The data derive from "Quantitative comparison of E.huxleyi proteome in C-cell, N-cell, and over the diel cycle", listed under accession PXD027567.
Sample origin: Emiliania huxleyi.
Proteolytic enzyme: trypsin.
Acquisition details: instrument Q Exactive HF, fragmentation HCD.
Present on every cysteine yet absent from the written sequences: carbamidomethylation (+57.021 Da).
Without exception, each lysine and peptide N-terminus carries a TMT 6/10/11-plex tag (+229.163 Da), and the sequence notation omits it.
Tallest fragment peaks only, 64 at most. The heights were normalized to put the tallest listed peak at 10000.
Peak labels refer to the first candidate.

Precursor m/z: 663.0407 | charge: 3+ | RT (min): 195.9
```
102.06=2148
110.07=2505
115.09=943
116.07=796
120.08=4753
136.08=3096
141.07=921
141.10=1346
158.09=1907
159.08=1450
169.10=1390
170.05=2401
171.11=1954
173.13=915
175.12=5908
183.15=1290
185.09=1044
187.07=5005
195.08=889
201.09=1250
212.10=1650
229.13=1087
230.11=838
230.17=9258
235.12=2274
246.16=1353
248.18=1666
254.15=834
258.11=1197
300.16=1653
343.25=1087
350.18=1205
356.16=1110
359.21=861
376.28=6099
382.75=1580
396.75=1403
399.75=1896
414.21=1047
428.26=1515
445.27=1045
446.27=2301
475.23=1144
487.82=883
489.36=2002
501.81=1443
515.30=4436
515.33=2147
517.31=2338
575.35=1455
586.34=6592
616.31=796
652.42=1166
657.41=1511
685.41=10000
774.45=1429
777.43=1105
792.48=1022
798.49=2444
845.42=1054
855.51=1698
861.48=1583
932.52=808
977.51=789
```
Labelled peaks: y1 +R = 175.12; y2 +A = 246.16; y4 +SI = 446.27; y5 +A = 517.31; y7 2+ +SL = 359.21; y8 +G = 774.45; y9 +S = 861.48; y10 +A = 932.52; b1 +I = 343.25; b3 +GD = 515.30; b4 +A = 586.34; b5 +V = 685.41; b6 +L = 798.49; b7 +G = 855.51; y1-NH3 = 158.09; y2-NH3 = 229.13; y4-H2O = 428.26; a5 = 657.41; internal AAS-H2O = 212.10; internal AAS = 230.11; internal GEA = 258.11; internal LGE = 300.16; imm. E = 102.06; intact tag = 230.17
Candidate sequences:
#1 IGDAVLGEAASGSLASIAR, 99%
Mods: only the fixed ones | Elemental formula: C82[13C]4H148N23[15N]O29 | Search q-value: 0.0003 | Protein's organism: Emiliania huxleyi | Precursor neutral mass: 1986.100 Da | Stretches of unproven order: G2-D3, E8-A9, S13-L14, S16-I17